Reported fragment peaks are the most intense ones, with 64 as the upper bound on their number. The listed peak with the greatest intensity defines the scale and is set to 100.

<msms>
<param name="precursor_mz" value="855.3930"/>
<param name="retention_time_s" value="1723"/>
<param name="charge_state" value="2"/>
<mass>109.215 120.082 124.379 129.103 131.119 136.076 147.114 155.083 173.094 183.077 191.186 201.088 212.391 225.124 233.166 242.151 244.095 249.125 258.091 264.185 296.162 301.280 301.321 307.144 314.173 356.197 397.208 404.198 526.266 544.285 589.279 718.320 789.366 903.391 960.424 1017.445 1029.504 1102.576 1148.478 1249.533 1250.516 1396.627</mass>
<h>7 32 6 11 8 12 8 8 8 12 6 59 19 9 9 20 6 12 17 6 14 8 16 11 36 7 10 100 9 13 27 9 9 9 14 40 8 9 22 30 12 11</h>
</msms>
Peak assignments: y1+ (147.114); y2+ (307.144); y3+ (404.198); y5+ (589.279); y6+ (718.320); y7+ (789.366); y8+ (903.391); y9+ (960.424); y10+ (1017.445); y11+ (1148.478); y12+ (1249.533); b2+ (201.088); b3+ (314.173); y1-H2O+ (129.103); b2-H2O+ (183.077); b3-H2O+ (296.162); b5-H2O+ (544.285); a2+ (173.094); internal-FT (249.125); internal-PC(+57.02) (258.091); imm(F) (120.082)
Match: EALFTMGGNAEGQPC(+57.02)K
Confidence in the match: high
Next best: none
PTMs: carbamidomethylation on C15; Mass error: +9.7 ppm; Share of listed intensity explained: 71%; Bond coverage: 13 of 15; Species: Homo sapiens; Residues the ladder does not order: E1-A2, G12-Q13

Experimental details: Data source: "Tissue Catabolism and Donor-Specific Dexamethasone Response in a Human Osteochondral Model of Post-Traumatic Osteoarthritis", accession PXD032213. The sample derives from Homo sapiens. Recorded for this sample: material: explant culture medium; clinical group: normal (Collins grade 0-1); treatment: mechanical injury + TNF-alpha/IL-6/sIL-6R; dose: 60% strain impact; 25 ng/mL TNF-alpha + 50 ng/mL IL-6 + 250 ng/mL sIL-6R; time: pooled medium days 3-21; medium: low-glucose phenol red-free DMEM. Digestion enzyme: trypsin. Precursors were fragmented using HCD; instrument: Q Exactive HF-X.